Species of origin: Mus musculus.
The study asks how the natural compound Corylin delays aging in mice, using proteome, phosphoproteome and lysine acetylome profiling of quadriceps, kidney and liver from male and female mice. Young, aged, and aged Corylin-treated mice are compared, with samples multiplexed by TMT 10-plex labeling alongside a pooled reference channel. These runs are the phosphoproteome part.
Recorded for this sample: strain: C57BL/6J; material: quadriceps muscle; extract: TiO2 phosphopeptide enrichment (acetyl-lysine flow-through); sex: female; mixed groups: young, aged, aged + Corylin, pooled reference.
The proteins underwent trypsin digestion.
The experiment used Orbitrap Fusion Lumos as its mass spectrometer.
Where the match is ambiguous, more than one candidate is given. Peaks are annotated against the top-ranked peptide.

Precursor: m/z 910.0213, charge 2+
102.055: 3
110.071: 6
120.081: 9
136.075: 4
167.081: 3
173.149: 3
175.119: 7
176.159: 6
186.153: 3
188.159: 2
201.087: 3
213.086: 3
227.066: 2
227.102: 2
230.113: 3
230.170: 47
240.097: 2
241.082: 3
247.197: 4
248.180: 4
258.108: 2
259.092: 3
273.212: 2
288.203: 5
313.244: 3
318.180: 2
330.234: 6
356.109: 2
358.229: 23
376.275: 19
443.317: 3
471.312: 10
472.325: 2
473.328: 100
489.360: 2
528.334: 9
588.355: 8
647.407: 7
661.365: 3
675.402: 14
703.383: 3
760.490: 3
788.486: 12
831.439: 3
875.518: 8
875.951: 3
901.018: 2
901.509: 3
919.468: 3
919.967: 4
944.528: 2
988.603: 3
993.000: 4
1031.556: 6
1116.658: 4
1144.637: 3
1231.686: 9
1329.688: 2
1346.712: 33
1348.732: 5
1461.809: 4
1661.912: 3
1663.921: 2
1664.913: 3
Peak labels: 376.275: y_1 | 473.328: y_2 | 588.355: y_3 | 703.383: y_4 | 831.439: y_5 | 944.528: y_6 | 1031.556: y_7 | 1144.637: y_8 | 1348.732: y_10 | 1461.809: y_11 | 358.229: b_1 | 471.312: b_2 | 528.334: b_3 | 675.402: b_4 | 788.486: b_5 | 875.518: b_6 | 988.603: b_7 | 1116.658: b_8 | 1231.686: b_9 | 1346.712: b_10 | 1329.688: b_10-NH3 | 330.234: a_1 | 443.317: a_2 | 647.407: a_4 | 760.490: a_5 | 901.018: prec-H2O++ | 901.509: prec-NH3++ | 213.086: internal DP | 318.180: internal IGF | 120.081: immonium F | 230.170: tag ion
What it could be: {"[TMT6plex]-QIGFLSLQDDPK[TMT6plex]": 0.99}
Formula: C77[13C]8H137N17[15N]2O24
Intensity explained: 77%
Backbone bonds with an ion: 11 of 11
Precursor neutral mass: 1818.028 Da
Stretches of unproven order: none